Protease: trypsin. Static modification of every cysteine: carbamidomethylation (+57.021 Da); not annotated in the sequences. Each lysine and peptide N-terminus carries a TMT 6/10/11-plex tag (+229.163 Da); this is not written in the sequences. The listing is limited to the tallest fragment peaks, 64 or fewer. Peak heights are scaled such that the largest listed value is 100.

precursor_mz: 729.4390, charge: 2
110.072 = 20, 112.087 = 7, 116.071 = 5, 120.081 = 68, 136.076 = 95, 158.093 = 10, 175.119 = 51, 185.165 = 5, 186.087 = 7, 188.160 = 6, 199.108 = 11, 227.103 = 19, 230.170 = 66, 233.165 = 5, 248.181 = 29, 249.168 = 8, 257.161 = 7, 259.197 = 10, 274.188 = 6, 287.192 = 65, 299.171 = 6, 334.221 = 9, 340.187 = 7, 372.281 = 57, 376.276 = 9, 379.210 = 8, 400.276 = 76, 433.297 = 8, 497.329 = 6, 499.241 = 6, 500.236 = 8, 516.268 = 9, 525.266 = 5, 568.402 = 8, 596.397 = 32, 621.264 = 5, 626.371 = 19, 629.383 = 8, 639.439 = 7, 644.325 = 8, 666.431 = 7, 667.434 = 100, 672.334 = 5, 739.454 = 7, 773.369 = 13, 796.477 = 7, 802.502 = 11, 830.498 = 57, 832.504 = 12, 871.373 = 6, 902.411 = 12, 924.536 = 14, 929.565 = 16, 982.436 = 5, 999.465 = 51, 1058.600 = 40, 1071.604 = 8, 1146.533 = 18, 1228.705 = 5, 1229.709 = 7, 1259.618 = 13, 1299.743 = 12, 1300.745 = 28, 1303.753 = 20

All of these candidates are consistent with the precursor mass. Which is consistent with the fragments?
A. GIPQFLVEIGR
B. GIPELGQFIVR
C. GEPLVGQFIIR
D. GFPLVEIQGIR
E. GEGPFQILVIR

Option B.

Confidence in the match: almost certain, 99%
What each peak is:
mz,ion
175.119,y1
274.188,y2
832.504,y7
1058.600,y9
287.192,b1
400.276,b2
497.329,b3
626.371,b4
739.454,b5
796.477,b6
924.536,b7
1071.604,b8
158.093,y1-NH3
257.161,y2-NH3
259.197,a1
372.281,a2
299.171,LGQ internal
340.187,IPE internal
525.266,PELGQ internal
672.334,PELGQF internal
112.087,immonium R-NH3
120.081,immonium F
230.170,cleaved tag
Likely also present: GLPVAYVLFPEEQHGFR, 3+, precursor 730.06. Ions: y3 379.210, y4 516.268, b4 596.397, y5 644.325, b5 667.434, y6 773.369, b6 830.498, y7 902.411, b7 929.565, y8 999.465, y9 1146.533, y10 1259.618